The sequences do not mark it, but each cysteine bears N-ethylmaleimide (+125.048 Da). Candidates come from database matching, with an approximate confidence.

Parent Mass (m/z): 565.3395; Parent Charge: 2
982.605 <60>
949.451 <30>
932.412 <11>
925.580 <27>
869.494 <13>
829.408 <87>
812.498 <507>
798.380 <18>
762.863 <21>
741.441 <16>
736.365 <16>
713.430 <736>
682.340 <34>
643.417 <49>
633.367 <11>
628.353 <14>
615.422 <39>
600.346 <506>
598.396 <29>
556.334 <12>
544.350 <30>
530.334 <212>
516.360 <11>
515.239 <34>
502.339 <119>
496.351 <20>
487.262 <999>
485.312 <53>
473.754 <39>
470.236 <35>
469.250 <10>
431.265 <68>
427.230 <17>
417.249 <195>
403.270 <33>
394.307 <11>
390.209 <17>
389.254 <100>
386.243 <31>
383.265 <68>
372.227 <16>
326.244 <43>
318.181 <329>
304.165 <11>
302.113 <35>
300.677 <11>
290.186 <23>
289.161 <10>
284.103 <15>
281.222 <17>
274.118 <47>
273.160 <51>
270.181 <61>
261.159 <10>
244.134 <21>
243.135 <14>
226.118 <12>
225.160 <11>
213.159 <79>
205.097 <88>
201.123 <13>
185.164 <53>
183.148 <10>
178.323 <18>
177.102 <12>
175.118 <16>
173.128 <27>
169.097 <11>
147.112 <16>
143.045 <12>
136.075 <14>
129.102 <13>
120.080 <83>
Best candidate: FGIVLIPTGGR
Certainty: 0.65
Lower-ranked matches: FGIVIIPTGGR (confidence 0.35)
The sequence fits with Ile and with Leu.
Neutral mass: 1128.664 Da
Ions assigned (first sequence): 175.118: y1, 289.161: y3, 390.209: y4, 487.262: y5, 244.134: y5++, 600.346: y6, 300.677: y6++, 713.430: y7, 812.498: y8, 925.580: y9, 982.605: y10, 205.097: b2, 318.181: b3, 417.249: b4, 530.334: b5, 643.417: b6, 469.250: y5-H2O, 470.236: y5-NH3, 177.102: a2, 290.186: a3, 389.254: a4, 502.339: a5, 615.422: a6, 556.334: precursor-H2O++, 185.164: IV-CO internal, 213.159: IV internal, 270.181: GIV internal, 326.244: IVL internal, 383.265: GIVL internal, 120.080: Imm-F

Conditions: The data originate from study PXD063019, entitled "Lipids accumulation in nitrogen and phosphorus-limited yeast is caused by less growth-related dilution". Species listed for the study: Yarrowia lipolytica and Rhodotorula toruloides. Sample conditions: strain: IFO0880; material: cells; method: label-free data-dependent acquisition, Orbitrap Fusion Lumos. Proteolysis was carried out with trypsin. Frag. method: HCD.